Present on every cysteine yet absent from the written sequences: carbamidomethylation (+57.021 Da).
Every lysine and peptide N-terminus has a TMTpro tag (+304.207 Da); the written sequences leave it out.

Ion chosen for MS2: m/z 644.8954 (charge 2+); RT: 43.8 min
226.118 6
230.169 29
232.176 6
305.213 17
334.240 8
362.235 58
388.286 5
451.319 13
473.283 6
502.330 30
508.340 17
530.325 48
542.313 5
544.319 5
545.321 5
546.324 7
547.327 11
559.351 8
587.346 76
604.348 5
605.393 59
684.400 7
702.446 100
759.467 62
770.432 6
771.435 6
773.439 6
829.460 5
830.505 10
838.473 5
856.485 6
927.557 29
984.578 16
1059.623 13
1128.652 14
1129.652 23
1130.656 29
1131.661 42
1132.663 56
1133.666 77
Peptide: GPAGPPGK
Estimated confidence: 99%
Modified residues: only the fixed ones; Formula: C46[13C]14H99N11[15N]4O15; Monoisotopic mass: 1287.7796 Da; Precursor mass error: -2.6 ppm; Cleavages seen: 7 of 7; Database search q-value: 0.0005; Protein's organism: Homo sapiens; Order not fixed by the main ion series: none
What each peak is:
226.12  int(PAG)
305.21  intact tag
334.24  a1
362.24  b1
451.32  y1
502.33  a3
508.34  y2
530.33  b3
559.35  a4
587.35  b4
605.39  y3
684.40  b5
702.45  y4
759.47  y5
830.51  y6
838.47  b7
927.56  y7

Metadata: The sample originates from Homo sapiens. Sample details: strain: IMR-90; material: lung fibroblast culture supernatant (secretome); method: TMT multiplexed, Orbitrap Fusion Lumos; extract: tryptic peptides. The proteins were cleaved with trypsin.